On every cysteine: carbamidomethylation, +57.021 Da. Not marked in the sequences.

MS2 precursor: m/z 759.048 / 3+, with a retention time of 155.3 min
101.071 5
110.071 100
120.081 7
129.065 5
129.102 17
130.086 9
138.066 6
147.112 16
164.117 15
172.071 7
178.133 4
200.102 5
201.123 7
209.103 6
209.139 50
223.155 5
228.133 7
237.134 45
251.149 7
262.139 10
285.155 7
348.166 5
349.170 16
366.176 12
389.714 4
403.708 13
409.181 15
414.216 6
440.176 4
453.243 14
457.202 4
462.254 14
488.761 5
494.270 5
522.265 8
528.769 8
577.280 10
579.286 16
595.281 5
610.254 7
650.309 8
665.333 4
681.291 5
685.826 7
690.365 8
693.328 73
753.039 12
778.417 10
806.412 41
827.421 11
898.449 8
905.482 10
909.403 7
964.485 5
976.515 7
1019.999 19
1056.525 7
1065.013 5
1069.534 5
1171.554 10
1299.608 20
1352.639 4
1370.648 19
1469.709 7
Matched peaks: 101.071: int AG-CO, 110.071: imm H, 129.065: int AG, 129.102: y1-H2O, 130.086: y1-NH3, 147.112: y1, 172.071: int GN, 200.102: int AGA, 201.123: int IS, 209.103: int AH, 209.139: a2, 223.155: int HI-CO, 228.133: int NI, 237.134: b2, 251.149: int HI, 262.139: y2, 285.155: int LGN, 349.170: y3, 366.176: int HID, 403.708: b8^2, 409.181: b4, 414.216: y7^2, 453.243: b9^2, 462.254: y4, 488.761: b10^2, 494.270: a5, 522.265: b5, 528.769: y10^2, 577.280: y5, 579.286: b6, 650.309: y13^2, 665.333: a7, 685.826: y14^2, 690.365: y6, 693.328: b7, 753.039: precursor-H2O^3, 778.417: a8, 806.412: b8, 827.421: y7, 905.482: b9, 976.515: b10, 1019.999: y21^2, 1056.525: y10, 1065.013: b22^2, 1069.534: y22^2, 1171.554: y11, 1299.608: y13, 1352.639: y14-H2O, 1370.648: y14, 1469.709: y15
Top hit: HVGDLGNIVAGADGTAHIDISDK [confident, 99%]
Mods: none | Calculated mass: 2274.1240 Da | Intensity explained: 89% | Bonds covered: 18 of 22 | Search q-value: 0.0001 | Residues whose order the peaks leave open: G3-D4, G11-A12, G14-A16

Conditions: In terms of species, the sample is from Brugia malayi. Enzyme used for proteolysis: trypsin. Note that the instrument was Q Exactive.